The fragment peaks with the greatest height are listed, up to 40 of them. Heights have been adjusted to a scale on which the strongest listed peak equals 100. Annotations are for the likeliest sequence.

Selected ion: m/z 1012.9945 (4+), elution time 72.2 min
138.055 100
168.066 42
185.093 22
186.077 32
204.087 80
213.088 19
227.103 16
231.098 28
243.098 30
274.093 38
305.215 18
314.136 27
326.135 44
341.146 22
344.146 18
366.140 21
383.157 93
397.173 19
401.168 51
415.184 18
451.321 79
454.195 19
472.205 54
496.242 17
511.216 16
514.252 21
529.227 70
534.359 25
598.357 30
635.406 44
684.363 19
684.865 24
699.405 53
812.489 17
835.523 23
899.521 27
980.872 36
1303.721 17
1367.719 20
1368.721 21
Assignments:
y1 +K[+304.2071]: 451.321
y2 +M[+15.9949]: 598.357
y3 +T: 699.405
y4 +L: 812.489
y5 +S: 899.521
y9: 1367.719
y9(2+): 684.363
b2 +[+42.0106]-AE: 243.098
b3 +T: 344.146
b4 +G: 401.168
b5 +A: 472.205
b6 +G: 529.227
y2-CH4SO: 534.359
y3-CH4SO: 635.406
y5-CH4SO: 835.523
y9-CH4SO: 1303.721
b3-H2O: 326.135
b4-H2O: 383.157
b5-H2O: 454.195
b6-H2O: 511.216
internal ET-H2O: 213.088
internal EP: 227.103
internal ET: 231.098
internal PEN: 341.146
tag ion: 305.215
y9(2+) iso1: 684.865
y9 iso1: 1368.721
Call: [+42.0106]-AETGAGISETVTETTVTETTVTETTEPENQSLTM[+15.9949]K[+304.2071] - 0.90
Mods: acetylation on the N-terminus, oxidation on M34 and a TMTpro tag on K35
Theoretical neutral mass: 4047.9378 Da
Error: +2.7 ppm
Explained intensity: 66%
Bonds covered: 11 of 34
Taxon: Mus musculus
Precursor neutral mass: 4047.949 Da
Order not fixed by the main ion series: A1-E2, I7-E26, P27-Q30

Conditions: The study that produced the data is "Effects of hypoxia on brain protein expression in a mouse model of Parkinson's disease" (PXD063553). The sample comes from Mus musculus. Protease: trypsin. Method used for fragmentation: HCD.